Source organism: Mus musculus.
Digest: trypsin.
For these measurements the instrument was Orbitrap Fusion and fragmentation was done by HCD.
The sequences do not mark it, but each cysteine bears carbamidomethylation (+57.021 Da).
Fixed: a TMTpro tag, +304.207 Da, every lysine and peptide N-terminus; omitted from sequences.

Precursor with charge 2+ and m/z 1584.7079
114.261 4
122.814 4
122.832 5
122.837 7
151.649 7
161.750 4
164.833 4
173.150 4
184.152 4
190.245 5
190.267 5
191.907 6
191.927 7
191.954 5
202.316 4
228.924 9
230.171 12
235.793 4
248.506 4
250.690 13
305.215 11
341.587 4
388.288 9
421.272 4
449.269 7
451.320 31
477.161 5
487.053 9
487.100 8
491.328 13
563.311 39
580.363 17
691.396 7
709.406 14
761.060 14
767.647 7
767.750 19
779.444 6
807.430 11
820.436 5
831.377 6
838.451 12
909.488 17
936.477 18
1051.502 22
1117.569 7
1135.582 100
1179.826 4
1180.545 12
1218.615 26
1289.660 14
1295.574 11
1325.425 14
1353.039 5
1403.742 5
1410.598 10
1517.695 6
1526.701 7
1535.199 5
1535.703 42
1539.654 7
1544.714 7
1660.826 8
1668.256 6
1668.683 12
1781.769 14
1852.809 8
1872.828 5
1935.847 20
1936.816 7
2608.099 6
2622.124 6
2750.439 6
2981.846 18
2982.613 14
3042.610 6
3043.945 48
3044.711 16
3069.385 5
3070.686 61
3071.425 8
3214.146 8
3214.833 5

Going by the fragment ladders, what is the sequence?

The precursor m/z of 1584.7079 at charge 2+ translates to a neutral mass of 3167.401 Da.

In the y series, reading runs from the C-terminus and begins at water plus a proton (19.018):
y1 451.320: +432.302 = K(+304.21)
y2 580.363: +129.043 = E
y3 709.406: +129.043 = E
y4 838.451: +129.045 = E
y5 909.488: +71.037 = A
y7 1135.582: +226.094 = a gap consistent with E + P
Intact peptide (MH+) less the final y ion: 2032.83 = a stretch of undetermined residues

b ions, from the N-terminus, starting at a proton (1.007):
b2 449.269: +448.262 = a gap consistent with G + S, after taking off the terminal +304.21
b3 563.311: +114.042 = N
b5 807.430: +244.119 = a gap consistent with F + P, or L/I + M
b6 936.477: +129.047 = E
b7 1051.502: +115.025 = D
b8 1180.545: +129.043 = E
b9 1295.574: +115.029 = D
b10 1410.598: +115.024 = D
b11 1539.654: +129.056 = E
b12 1668.683: +129.029 = E
b13 1781.769: +113.086 = L/I
b14 1852.809: +71.040 = A

The complement of y 1135.582 lies 181.02 from b 1852.809: T(+79.97)

What the steps support is [448.262 Da]N[244.119 Da]EDEDDEELAT[+79.9663][226.094 Da]AEEEK; they leave the rest open. L = Leu or Ile.

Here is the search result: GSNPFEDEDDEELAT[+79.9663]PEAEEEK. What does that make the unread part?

- [+304.2071]-GS: calculated 448.261, observed 448.262
- PF: calculated 244.121, observed 244.119
- PE: calculated 226.095, observed 226.094
Whole peptide: calculated 3167.384 Da, measured 3167.401.

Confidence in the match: 99%
Peaks accounted for: 305.215 (whole tag) | 421.272 (a2) | 449.269 (b2) | 451.320 (y1) | 563.311 (b3) | 580.363 (y2) | 691.396 (y3-H2O) | 709.406 (y3) | 779.444 (a5) | 807.430 (b5) | 820.436 (y4-H2O) | 838.451 (y4) | 909.488 (y5) | 936.477 (b6) | 1051.502 (b7) | 1117.569 (y7-H2O) | 1135.582 (y7) | 1180.545 (b8) | 1218.615 (y8-H3PO4) | 1289.660 (y9-H3PO4) | 1295.574 (b9) | 1410.598 (b10) | 1535.703 (precursor-H3PO4 2+) | 1539.654 (b11) | 1660.826 (y12-H3PO4) | 1668.683 (b12) | 1781.769 (b13) | 1852.809 (b14) | 1935.847 (b15-H3PO4)